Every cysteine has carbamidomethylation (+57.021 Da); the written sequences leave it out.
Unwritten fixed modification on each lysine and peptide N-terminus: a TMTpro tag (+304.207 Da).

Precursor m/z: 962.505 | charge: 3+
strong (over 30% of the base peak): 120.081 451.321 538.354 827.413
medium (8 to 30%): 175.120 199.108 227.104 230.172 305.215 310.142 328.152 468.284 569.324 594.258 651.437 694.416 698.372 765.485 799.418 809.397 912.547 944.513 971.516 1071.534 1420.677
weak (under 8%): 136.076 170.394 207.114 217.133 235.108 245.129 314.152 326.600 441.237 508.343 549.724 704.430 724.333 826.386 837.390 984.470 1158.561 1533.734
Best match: YTEEPFSFDLPETLFNISK, 90%
Mods: only the fixed ones
Backbone bonds with an ion: 13 of 18
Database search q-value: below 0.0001
Protein's organism: Mus musculus
Precursor neutral mass: 2884.493 Da
Stretches of unproven order: P5-F6, F8-D9, P11-L14
Fragment matches: F immonium at 120.081, Y immonium at 136.076, int(EP-CO) at 199.108, int(FS-CO) at 207.114, int(PF-CO) at 217.133, int(EP) at 227.104, int(FS) at 235.108, int(PF) at 245.129, cleaved tag at 305.215, int(PET-H2O) at 310.142, int(PET) at 328.152, int(LPET) at 441.237, y_1 at 451.321, b_1 at 468.284, y_2 at 538.354, b_2 at 569.324, int(PFSFD) at 594.258, y_3 at 651.437, b_3 at 698.372, y_4 at 765.485, a_4 at 799.418, b_4-H2O at 809.397, b_4 at 827.413, y_5 at 912.547, b_6 at 1071.534, b_7 at 1158.561, b_9 at 1420.677, b_10 at 1533.734

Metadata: Organism: Mus musculus. The digesting enzyme was trypsin. Measurements were performed with Orbitrap Fusion Lumos as the instrument.